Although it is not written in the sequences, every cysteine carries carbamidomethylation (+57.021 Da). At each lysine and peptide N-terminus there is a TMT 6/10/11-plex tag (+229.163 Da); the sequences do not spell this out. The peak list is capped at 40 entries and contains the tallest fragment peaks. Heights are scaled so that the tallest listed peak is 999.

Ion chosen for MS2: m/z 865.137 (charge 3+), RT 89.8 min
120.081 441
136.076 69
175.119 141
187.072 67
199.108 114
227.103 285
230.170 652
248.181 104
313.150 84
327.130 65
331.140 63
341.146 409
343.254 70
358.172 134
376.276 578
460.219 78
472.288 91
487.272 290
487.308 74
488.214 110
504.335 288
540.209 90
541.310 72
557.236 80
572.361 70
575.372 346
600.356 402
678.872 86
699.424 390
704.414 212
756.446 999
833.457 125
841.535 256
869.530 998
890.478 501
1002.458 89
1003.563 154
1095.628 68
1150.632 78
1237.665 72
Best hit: GAELVGLPENFSFLGEEAQK
Estimated confidence: 0.99
Also possible: n/a
Modifications: only the fixed ones
Calculated monoisotopic mass: 2592.3841 Da
Protein: Nitrilase-like (Synpcc7942_2358, Q31KN1)
Fragment matches:
376.276 y1
504.335 y2
575.372 y3
704.414 y4
833.457 y5
890.478 y6
1003.563 y7
1150.632 y8
1237.665 y9
487.272 b3
600.356 b4
699.424 b5
756.446 b6
869.530 b7
1095.628 b9
487.308 y2-NH3
572.361 a4
841.535 a7
187.072 internal GE
199.108 internal PE-CO
227.103 internal PE
341.146 internal PEN
488.214 internal PENF
120.081 Imm-F
230.170 intact tag

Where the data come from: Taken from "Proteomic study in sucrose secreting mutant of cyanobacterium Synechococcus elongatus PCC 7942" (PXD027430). Species of origin: Synechococcus elongatus PCC 7942 = FACHB-805. Experimental condition: strain: PCC 7942. Digestion was done with trypsin. The mass spectrometer was Q Exactive HF.